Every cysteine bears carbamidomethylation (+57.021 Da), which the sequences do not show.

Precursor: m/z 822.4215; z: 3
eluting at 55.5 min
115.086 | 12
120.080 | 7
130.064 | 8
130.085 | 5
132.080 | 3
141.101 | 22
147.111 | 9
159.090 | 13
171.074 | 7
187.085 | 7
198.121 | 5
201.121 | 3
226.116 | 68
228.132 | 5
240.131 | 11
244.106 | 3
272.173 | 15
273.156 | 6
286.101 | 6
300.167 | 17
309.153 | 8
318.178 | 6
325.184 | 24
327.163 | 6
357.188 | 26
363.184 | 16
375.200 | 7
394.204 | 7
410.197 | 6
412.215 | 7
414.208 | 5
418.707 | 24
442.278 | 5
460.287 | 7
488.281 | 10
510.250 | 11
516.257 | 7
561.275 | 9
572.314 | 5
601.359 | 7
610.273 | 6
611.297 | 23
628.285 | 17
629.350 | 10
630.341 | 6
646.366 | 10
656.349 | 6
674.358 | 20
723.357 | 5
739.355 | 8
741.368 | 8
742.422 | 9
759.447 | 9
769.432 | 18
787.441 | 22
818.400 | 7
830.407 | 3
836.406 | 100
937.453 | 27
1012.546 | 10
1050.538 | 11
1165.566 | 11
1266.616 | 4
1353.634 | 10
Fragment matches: y1 = 147.111; y3 = 363.184; y4 = 510.250; y5 = 611.297; y6 = 739.355; y7 = 836.406; y7²⁺ = 418.707; y8 = 937.453; y9 = 1050.538; y10 = 1165.566; y11 = 1266.616; y12 = 1353.634; b2 = 300.167; b3 = 357.188; b6 = 674.358; b7 = 787.441; b9 = 1012.546; y1-NH3 = 130.085; y2-NH3²⁺ = 130.064; y7-H2O = 818.400; y7-NH3²⁺ = 410.197; y15-H2O²⁺ = 830.407; b6-H2O = 656.349; b7-H2O = 769.432; a2 = 272.173; a6 = 646.366; a7 = 759.447; PQ-CO internal = 198.121; PQ internal = 226.116; QV internal = 228.132; WG internal = 244.106; TPQ-H2O internal = 309.153; LGF internal = 318.178; PQV internal = 325.184; TPQ internal = 327.163; GLGF internal = 375.200; PQVS internal = 412.215; WGLG internal = 414.208; PQVSTD internal = 628.285; immonium F = 120.080; immonium W = 159.090
Best candidate: IWGLGFLPQVSTDLTPQTFSEK as its M+1 isotope
Reliability: likely
Other contenders: IWGLGFLPQ[Deamidated]VSTDLTPQTFSEK - unlikely
Deamidation and a 13C precursor both add about 1 Da.
Source protein: DnaJ homolog subfamily C member 10 (DNAJC10, Q8IXB1); Protein positions: 662-683; Species: Homo sapiens; Observed mass: 2464.243 Da (M+1 peak)

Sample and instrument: Sample source (organism): Homo sapiens. Enzyme: trypsin. Ions fragmented via HCD.